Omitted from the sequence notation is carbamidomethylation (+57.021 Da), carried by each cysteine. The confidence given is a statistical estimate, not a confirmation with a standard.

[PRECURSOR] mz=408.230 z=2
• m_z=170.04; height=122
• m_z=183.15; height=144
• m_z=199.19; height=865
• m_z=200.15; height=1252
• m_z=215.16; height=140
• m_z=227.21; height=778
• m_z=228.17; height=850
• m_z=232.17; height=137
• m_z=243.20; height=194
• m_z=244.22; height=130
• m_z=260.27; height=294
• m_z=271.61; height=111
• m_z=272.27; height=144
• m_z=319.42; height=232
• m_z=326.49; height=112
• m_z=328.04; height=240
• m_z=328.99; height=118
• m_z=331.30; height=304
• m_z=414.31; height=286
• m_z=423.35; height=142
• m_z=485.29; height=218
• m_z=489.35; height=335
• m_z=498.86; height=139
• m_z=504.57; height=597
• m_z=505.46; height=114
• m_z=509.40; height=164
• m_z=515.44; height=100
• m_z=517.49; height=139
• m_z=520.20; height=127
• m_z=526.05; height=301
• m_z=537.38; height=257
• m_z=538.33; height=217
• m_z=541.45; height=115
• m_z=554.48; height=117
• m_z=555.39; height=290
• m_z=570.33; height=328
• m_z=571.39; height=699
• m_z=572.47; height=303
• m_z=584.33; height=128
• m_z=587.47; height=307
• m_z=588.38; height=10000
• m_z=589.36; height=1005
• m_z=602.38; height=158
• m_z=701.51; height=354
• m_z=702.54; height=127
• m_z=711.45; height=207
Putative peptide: NIWAVGR
Certainty: probable, 95%
Molecular formula: C37H58N12O9
Explained intensity: 67%
Cleavages seen: 4 of 6
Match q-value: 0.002
Measured neutral mass: 814.445 Da
Order not fixed by the main ion series: V5-R7
Interpreted peaks:
m/z 331.30: y3
m/z 588.38: y5
m/z 701.51: y6
m/z 228.17: b2
m/z 414.31: b3
m/z 485.29: b4
m/z 570.33: y5-H2O
m/z 571.39: y5-NH3
m/z 200.15: a2
m/z 572.47: y5-NH3 M+1
m/z 589.36: y5 M+1
m/z 702.54: y6 M+1

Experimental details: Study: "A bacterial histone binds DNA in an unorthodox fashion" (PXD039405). Experimental condition: organism: Bdellovibrio bacteriovorus; material: cells; extract: sucrose gradient top fraction (soluble cytosolic proteins); method: LTQ Orbitrap Velos, CID, 120 min stepped gradient. Peptides were produced with trypsin as the protease. Spectra were acquired by CID fragmentation. Expect fragment mass errors of up to 0.5 m/z.